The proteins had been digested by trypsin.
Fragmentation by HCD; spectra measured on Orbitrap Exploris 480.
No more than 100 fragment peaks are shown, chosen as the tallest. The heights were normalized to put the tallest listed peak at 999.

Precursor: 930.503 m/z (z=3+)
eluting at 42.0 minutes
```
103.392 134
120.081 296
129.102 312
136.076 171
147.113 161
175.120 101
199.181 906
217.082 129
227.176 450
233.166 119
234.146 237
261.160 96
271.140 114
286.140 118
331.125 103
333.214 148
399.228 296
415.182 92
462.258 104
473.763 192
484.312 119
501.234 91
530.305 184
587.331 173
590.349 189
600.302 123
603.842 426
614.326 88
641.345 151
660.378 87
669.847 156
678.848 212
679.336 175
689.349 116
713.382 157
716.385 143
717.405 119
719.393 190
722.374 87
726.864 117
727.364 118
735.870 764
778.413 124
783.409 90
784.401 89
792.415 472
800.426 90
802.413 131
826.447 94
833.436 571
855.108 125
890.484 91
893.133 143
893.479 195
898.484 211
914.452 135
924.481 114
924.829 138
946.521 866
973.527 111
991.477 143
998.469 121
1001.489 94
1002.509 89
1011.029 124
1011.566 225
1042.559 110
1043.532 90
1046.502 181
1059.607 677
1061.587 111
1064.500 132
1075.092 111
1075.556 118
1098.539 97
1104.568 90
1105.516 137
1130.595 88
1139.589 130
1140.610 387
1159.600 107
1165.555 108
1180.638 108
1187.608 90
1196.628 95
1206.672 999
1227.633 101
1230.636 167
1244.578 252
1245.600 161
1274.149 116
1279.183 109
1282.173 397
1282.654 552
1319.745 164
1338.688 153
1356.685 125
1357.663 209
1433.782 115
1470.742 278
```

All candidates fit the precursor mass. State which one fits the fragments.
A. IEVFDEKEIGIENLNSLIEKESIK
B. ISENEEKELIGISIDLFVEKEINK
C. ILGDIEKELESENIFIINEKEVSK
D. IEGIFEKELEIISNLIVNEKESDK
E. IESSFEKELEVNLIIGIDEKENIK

Result: C, ILGDIEKELESENIFIINEKEVSK. Matched fragment ions of the b and y series: 2 for A, 4 for B, 35 for C, 3 for D and 2 for E.

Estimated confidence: 99%
Annotated peaks: 120.081 immonium F, 129.102 y(1)-H2O+, 147.113 y(1)+, 199.181 a(2)+, 217.082 internal-ES, 227.176 b(2)+, 233.166 internal-IF-CO, 234.146 y(2)+, 261.160 internal-IF, 286.140 internal-LGD, 331.125 internal-SEN, 333.214 y(3)+, 399.228 b(4)+, 415.182 internal-GDIE, 462.258 y(4)+, 473.763 y(8)++, 501.234 internal-NEKE, 530.305 y(9)++, 590.349 y(5)+, 603.842 y(10)++, 614.326 b(11)++, 641.345 b(6)+, 660.378 y(11)++, 669.847 b(12)-H2O++, 678.848 b(12)++, 717.405 y(12)++, 719.393 y(6)+, 726.864 b(13)-H2O++, 727.364 b(13)-NH3++, 735.870 b(13)++, 783.409 b(14)-H2O++, 792.415 b(14)++, 833.436 y(7)+, 855.108 y(22)+++, 898.484 b(8)+, 924.481 precursor-H2O+++, 924.829 precursor-NH3+++, 946.521 y(8)+, 1002.509 y(17)-NH3++, 1011.029 y(17)++, 1011.566 b(9)+, 1042.559 y(9)-NH3+, 1059.607 y(9)+, 1075.092 y(18)++, 1130.595 y(19)-H2O++, 1139.589 y(19)++, 1140.610 b(10)+, 1187.608 y(20)-NH3++, 1206.672 y(10)+, 1227.633 b(11)+, 1282.173 y(22)++, 1319.745 y(11)+, 1338.688 y(23)++, 1356.685 b(12)+, 1433.782 y(12)+, 1470.742 b(13)+